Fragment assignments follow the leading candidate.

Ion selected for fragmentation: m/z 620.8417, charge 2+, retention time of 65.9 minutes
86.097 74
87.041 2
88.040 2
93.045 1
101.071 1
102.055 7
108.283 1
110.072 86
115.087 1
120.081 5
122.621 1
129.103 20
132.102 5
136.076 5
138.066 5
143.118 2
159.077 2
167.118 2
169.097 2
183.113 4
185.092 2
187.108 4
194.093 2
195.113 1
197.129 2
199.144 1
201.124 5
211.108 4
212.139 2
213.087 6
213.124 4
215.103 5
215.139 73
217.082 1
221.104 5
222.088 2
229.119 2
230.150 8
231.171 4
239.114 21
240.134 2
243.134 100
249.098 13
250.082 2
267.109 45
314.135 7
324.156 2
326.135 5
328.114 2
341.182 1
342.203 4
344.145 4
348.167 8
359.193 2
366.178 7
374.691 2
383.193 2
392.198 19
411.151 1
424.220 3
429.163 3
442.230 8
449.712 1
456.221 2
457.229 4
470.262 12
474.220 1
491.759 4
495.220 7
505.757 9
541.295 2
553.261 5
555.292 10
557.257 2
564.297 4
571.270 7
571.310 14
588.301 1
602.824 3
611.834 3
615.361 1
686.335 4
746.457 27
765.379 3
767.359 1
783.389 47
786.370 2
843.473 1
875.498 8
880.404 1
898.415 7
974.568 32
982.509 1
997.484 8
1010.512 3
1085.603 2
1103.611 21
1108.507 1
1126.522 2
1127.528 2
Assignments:
- 132.10: y1 +L
- 231.17: y2 +V
- 746.46: y6
- 875.50: y7 +E
- 974.57: y8 +V
- 1103.61: y9 +E
- 267.11: b2 +HE
- 366.18: b3 +V
- 495.22: b4 +E
- 374.69: b6++ +PR
- 456.22: b7++ +Y
- 1010.51: b8 +V
- 505.76: b8++
- 555.29: b9++ +V
- 1085.60: y9-H2O
- 249.10: b2-H2O
- 348.17: b3-H2O
- 239.11: a2
- 982.51: a8
- 611.83: p-H2O++
- 199.14: int(VV)
- 201.12: int(EV-CO)
- 211.11: int(EV-H2O)
- 229.12: int(EV)
- 615.36: int(PRYVV)
- 86.10: imm L/I
- 102.06: imm E
- 110.07: imm H
- 136.08: imm Y
Rank 1: HEVEPRYVVL (0.99)
PTMs: none
Monoisotopic mass: 1239.6612 Da
Precursor mass error: +6.2 ppm
Matched intensity: 47%
Backbone bonds with an ion: 8 of 9
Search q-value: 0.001
Protein: DNA repair endonuclease XPF (ERCC4, Q92889)
Protein positions: 571-580
Order not fixed by the main ion series: P5-R6

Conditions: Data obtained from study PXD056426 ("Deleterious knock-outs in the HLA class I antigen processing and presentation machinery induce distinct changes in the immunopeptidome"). This sample is of Homo sapiens origin. The study examines how knocking out single genes of the HLA class I antigen processing and presentation machinery (B2M, TAP1, TAP2, TAPBP, IRF2, PDIA3, ERAP1, GANAB, SPPL3, CANX, CALR) in isogenic HAP1 cells changes the presented immunopeptidome compared with wild type cells. Three biological replicates per clone were immunoprecipitated for HLA-I peptides and measured by DDA and DIA, alongside shotgun proteomics. No enzymatic digestion preceded the measurement of these peptides. Instrument used: Q Exactive HF. Fragmentation used: HCD.